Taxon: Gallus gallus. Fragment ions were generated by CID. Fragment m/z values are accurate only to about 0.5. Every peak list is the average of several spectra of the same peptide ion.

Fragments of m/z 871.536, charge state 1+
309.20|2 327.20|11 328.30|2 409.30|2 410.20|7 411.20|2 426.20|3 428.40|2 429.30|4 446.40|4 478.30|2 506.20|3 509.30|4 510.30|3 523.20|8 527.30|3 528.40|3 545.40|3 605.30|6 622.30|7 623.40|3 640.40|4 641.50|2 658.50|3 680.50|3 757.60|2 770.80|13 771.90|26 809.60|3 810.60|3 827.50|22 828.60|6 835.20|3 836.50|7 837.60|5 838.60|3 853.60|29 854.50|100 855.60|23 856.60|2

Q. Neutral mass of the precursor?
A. Computed: 870.529 Da. Method: (m/z − 1.00728) × 1.

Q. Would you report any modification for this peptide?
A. Modifications to report: none.

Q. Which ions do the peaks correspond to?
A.
327.20	b3 or y3-18
853.60	precursor-18
854.50	precursor-17

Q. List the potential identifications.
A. {"NVLVTLGR": "99%"}